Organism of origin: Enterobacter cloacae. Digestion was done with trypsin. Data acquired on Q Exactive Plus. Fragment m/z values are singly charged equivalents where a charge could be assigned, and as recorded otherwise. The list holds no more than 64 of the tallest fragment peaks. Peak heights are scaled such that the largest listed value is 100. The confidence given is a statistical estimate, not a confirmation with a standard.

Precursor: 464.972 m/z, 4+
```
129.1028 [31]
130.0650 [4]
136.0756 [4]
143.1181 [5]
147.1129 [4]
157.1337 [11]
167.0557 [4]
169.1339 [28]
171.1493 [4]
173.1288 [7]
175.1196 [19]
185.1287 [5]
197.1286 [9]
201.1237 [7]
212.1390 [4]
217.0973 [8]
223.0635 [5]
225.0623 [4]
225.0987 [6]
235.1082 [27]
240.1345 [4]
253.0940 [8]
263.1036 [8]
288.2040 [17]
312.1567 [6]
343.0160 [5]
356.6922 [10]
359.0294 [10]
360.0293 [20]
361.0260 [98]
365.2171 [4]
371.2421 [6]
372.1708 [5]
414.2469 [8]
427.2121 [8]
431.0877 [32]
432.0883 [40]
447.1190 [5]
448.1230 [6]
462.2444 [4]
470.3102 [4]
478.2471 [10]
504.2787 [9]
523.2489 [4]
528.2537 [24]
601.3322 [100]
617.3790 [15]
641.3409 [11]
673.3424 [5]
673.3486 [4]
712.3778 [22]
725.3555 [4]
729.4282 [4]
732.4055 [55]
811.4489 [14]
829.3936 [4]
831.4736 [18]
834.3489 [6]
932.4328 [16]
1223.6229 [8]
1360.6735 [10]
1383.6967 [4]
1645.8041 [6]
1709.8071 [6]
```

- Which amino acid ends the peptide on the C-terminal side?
  R = arginine.

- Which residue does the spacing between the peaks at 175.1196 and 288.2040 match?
  Delta = 113.0844; match: leucine or isoleucine (L/I) (residue mass 113.0841).

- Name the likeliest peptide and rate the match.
  1) FDFSHFEAM(ox)KPSEIR (99%)

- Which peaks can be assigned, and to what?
  y1 = 175.1196, y2 = 288.2040, y4 = 504.2787, y5 = 601.3322, y6 = 729.4282, y6 2+ = 365.2171, y10 = 1223.6229, y11 = 1360.6735, y14 = 1709.8071, b2 = 263.1036, y12-CH4SO = 1383.6967, y14-CH4SO = 1645.8041, a2 = 235.1082, internal FSH = 372.1708

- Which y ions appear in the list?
  y1, y2, y4, y5, y6, y10, y11 and y14.

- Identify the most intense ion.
  Identity of m/z 601.3322: y5 - the last 5 residues (PSEIR), charge 1+.